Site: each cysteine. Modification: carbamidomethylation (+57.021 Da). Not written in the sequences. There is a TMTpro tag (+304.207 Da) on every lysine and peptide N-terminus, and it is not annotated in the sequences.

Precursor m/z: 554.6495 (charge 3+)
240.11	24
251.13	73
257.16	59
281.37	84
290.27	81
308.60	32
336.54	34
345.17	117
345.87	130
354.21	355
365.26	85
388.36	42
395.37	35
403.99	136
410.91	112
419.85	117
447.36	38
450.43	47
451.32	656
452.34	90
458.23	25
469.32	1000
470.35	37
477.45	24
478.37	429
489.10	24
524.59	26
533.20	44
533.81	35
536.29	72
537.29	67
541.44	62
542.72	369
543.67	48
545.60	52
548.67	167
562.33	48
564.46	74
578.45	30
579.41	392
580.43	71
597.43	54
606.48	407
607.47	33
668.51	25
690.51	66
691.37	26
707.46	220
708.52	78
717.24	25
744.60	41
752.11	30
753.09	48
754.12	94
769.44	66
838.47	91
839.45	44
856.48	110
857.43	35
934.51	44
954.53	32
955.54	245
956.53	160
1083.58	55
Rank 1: YEATSVQQK 0.99
Elemental formula: C61[13C]14H122N14[15N]4O23 | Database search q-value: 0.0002 | Source protein: Torsin-1A-interacting protein 1 (TOR1AIP1, Q5JTV8) | Protein positions: 203-211 | Organism: Homo sapiens | Precursor neutral mass: 1660.927 Da | Order not fixed by the main ion series: Y1-A3
Ions assigned:
240.11	24 = ?
251.13	73 = ?
257.16	59 = ?
281.37	84 = ?
290.27	81 = y2++
308.60	32 = ?
336.54	34 = ?
345.17	117 = ?
345.87	130 = ?
354.21	355 = y3++
365.26	85 = ?
388.36	42 = ?
395.37	35 = ?
403.99	136 = y4++
410.91	112 = ?
419.85	117 = b5-H2O++
447.36	38 = y5++
450.43	47 = ?
451.32	656 = y1
452.34	90 = y1 isotope
458.23	25 = ?
469.32	1000 = b6-H2O++
470.35	37 = ?
477.45	24 = ?
478.37	429 = b6++
489.10	24 = ?
524.59	26 = ?
533.20	44 = ?
533.81	35 = ?
536.29	72 = ?
537.29	67 = ?
541.44	62 = ?
542.72	369 = b7++
543.67	48 = ?
545.60	52 = ?
548.67	167 = prec-H2O+++
562.33	48 = ?
564.46	74 = ?
578.45	30 = ?
579.41	392 = y2
580.43	71 = y2 isotope
597.43	54 = ?
606.48	407 = b8++
607.47	33 = ?
668.51	25 = b3
690.51	66 = ?
691.37	26 = ?
707.46	220 = y3
708.52	78 = y3 isotope
717.24	25 = ?
744.60	41 = ?
752.11	30 = ?
753.09	48 = ?
754.12	94 = ?
769.44	66 = b4
838.47	91 = b5-H2O
839.45	44 = b5-H2O isotope
856.48	110 = b5
857.43	35 = b5 isotope
934.51	44 = ?
954.53	32 = ?
955.54	245 = b6
956.53	160 = b6 isotope
1083.58	55 = b7

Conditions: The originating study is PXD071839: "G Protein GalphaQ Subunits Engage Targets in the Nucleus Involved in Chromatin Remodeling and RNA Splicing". Sample from Homo sapiens. Recorded for this sample: strain: HEK293A; material: cells; extract: streptavidin pulldown of biotinylated proteins; multiplexed conditions: Galphaq(Q209L)-TurboID, Galphaq(wild type)-TurboID, TurboID-CaaX control. Protease: trypsin. MS2 spectra: CID, acquired on Orbitrap Fusion. MS2 resolution: low (0.5 m/z tolerance).